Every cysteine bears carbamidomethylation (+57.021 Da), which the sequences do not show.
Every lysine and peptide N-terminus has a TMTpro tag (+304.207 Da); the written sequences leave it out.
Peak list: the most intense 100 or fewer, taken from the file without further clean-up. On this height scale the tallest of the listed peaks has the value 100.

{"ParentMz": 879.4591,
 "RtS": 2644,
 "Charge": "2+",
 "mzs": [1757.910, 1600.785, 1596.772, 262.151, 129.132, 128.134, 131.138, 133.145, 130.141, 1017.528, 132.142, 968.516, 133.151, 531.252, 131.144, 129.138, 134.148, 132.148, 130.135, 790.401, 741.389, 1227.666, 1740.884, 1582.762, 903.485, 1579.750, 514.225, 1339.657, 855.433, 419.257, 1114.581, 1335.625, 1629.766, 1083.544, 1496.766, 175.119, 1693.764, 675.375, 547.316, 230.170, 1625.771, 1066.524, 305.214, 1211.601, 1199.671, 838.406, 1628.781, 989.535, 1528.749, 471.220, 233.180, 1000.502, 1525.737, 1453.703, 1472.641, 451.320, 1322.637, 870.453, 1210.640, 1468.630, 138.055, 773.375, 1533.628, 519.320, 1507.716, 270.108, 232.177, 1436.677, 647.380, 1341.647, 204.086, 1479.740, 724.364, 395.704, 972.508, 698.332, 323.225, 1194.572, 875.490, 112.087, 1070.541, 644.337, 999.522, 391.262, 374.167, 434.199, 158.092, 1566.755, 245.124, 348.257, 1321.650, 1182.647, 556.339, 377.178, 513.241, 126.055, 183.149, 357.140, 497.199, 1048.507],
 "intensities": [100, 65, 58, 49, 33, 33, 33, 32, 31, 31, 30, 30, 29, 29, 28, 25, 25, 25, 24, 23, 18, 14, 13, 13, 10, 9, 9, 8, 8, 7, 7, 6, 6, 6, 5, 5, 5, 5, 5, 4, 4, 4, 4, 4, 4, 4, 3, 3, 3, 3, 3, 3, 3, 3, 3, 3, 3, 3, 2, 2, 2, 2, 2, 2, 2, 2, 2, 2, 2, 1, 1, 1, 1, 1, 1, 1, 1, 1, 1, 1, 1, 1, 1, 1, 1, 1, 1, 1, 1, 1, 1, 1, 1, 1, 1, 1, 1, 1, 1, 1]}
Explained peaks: y1 +R at 175.119, y2 +S at 262.151, y3 +D at 377.178, y4 +G at 434.199, y5 +P at 531.252, y6 +I at 644.337, y7 +P at 741.389, y8 +N at 855.433, y9 +L at 968.516, y10 +D at 1083.544, y11 +Q at 1211.601, y12 +Q at 1339.657, b1 +N at 419.257, b2 +Q at 547.316, b3 +Q at 675.375, b4 +D at 790.401, b5 +L at 903.485, b6 +N at 1017.528, b7 +P at 1114.581, b8 +I at 1227.666, b11 +PGD at 1496.766, y1-NH3 at 158.092, y2-NH3 at 245.124, y5-H2O at 513.241, y5-NH3 at 514.225, y7-NH3 at 724.364, y8-NH3 at 838.406, y10-NH3 at 1066.524, y11-NH3 at 1194.572, y12-H2O at 1321.650, y12-NH3 at 1322.637, b4-NH3 at 773.375, b6-H2O at 999.522, b6-NH3 at 1000.502, b8-NH3 at 1210.640, b11-NH3 at 1479.740, a1 at 391.262, a2 at 519.320, a3 at 647.380, a5 at 875.490, a6 at 989.535, a8 at 1199.671, precursor-H2O++ at 870.453, precursor at 1757.910, internal PGD at 270.108, internal PGDS at 357.140, internal QDLN at 471.220, R-NH3 immonium at 112.087, tag ion at 305.214, reporter ion at 128.134, reporter ion at 129.132, reporter ion at 129.138, reporter ion at 130.135, reporter ion at 130.141, reporter ion at 131.138, reporter ion at 131.144, reporter ion at 132.142, reporter ion at 132.148, reporter ion at 133.145, reporter ion at 133.151, reporter ion at 134.148
Candidate sequences:
* NQQDLNPIPGDSR 99%
PTMs: only the fixed ones
Molecular formula: C67[13C]7H121N21[15N]2O26
Error: +0.4 ppm
Backbone bonds with an ion: 12 of 12
Protein: Netrin receptor DCC (Dcc, Q63155)
Position in protein: 176-188
Organism: Rattus norvegicus
Neutral mass: 1756.904 Da

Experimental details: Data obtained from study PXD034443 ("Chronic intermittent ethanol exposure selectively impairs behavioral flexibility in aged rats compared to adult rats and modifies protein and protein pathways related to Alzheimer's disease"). Sample origin: Rattus norvegicus. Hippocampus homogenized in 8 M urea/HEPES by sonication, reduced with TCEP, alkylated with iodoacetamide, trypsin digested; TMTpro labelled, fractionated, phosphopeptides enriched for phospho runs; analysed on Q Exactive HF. Conditions of this sample: material: hippocampus; time: aged (70 weeks old at start); tmt mix: ethanol gavage and water gavage rats; fraction: 14. Enzyme used for proteolysis: trypsin. The peptides were measured on Q Exactive HF.